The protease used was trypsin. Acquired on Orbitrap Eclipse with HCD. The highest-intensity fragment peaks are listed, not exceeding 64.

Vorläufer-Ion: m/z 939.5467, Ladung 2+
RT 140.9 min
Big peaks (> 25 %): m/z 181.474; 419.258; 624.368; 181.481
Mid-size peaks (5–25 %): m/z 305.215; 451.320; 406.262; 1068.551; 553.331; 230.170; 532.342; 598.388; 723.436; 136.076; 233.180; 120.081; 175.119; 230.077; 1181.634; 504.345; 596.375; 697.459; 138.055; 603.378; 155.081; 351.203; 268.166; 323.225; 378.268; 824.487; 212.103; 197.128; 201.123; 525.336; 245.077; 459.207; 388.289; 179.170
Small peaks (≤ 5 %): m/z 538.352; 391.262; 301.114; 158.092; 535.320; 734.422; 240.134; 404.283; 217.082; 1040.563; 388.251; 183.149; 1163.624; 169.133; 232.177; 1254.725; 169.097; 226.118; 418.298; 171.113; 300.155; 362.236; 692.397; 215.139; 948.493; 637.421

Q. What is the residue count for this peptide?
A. The peptide is 11 residues long.

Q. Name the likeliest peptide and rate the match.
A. (+304.21)-TFAVTDELVFK(+304.21)
Assignment confidence: 99%
Runners-up: none close

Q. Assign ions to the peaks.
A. imm(F) (120.081); whole tag (305.215); a1 (378.268); b1 (406.262); y1 (451.320); internal TDEL (459.207); a2 (525.336); b2-H2O (535.320); b2 (553.331); a3 (596.375); y2 (598.388); b3 (624.368); y3 (697.459); b4 (723.436); b5 (824.487); a7 (1040.563); b7 (1068.551); b8-H2O (1163.624); b8 (1181.634); y8 (1254.725)

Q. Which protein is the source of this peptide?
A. Coiled-coil domain-containing protein 22 (CCDC22, O60826, Homo sapiens), residues 535 to 545 (other genes whose proteins hold it: 1).